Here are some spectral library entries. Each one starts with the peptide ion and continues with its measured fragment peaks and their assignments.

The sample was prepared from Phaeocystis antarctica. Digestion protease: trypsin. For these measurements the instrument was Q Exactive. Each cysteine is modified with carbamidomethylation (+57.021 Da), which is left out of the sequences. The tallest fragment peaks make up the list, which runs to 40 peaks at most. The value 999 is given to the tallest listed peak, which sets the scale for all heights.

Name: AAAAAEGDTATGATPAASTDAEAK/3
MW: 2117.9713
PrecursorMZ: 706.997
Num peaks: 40
169.097 415 internal-PA
173.091 54 internal-TA
173.128 50
201.087 53 internal-AE
204.086 48
214.118 595 b3+
218.149 201 y2+
230.113 80 internal-ATG
240.135 224 internal-PAA
257.160 75 a4+
272.123 50 internal-AAE
285.156 301 b4+
311.169 56
356.193 79 b5+
418.232 123 y4+
456.708 51
480.734 347 y10++
485.222 168
543.238 76 internal-PAASTD
602.854 70
634.303 69 y6+
664.899 58
673.405 80
673.909 490
674.409 551
697.401 53
721.334 190 y7+
743.310 113
752.333 53
758.335 46 b9+
792.374 399 y8+
823.354 67
863.409 334 y9+
952.397 52
960.460 999 y10+
1053.472 55
1061.523 73
1140.569 61
1171.573 49
1547.659 53
Certainty: firm

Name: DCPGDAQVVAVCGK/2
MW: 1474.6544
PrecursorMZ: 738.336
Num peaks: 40
102.055 277
110.072 166
120.081 410
129.102 506 y1-H2O+
130.086 174 y1-NH3+
133.061 999
136.076 485
141.066 235
147.113 211 y1+
155.081 159
159.076 366
169.096 137
175.119 178
186.123 236 y2-H2O+
204.134 599 y2+
214.118 145
226.118 174
248.069 205 a2+
259.038 160
270.108 998 internal-PGD
276.064 319 b2+
288.119 265
341.145 175 internal-PGDA
358.172 135
364.164 573 y3+
463.231 205 y4+
469.203 196 internal-PGDAQ
534.272 319 y5+
568.277 193
600.804 502 y12++
615.346 666
633.341 336 y6+
667.349 138
732.406 270 y7+
850.427 160
931.502 166 y9+
1018.492 150
1075.516 302
1076.505 147
1200.596 348 y12+
Certainty: firm

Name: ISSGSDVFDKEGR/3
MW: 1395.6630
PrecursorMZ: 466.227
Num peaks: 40
101.071 168
102.055 222 E immonium
110.071 538
120.081 627 F immonium
129.065 117
129.102 806
130.086 230
136.075 658
147.112 235
157.097 145
157.133 139
169.133 122
173.128 395 a2+
175.119 354 y1+
187.107 145
201.123 140 b2+
214.082 114
232.139 189 y2+
246.181 100
272.123 155
361.183 102 y3+
382.213 119
489.277 238 y4+
490.795 132
512.318 147
548.305 120
561.851 214
567.817 211
568.315 319
576.820 352
599.283 106
604.305 218 y5+
619.368 124
619.864 274
638.869 228
647.873 754
648.374 999
673.380 100
751.370 468 y6+
850.441 120 y7+
Certainty: firm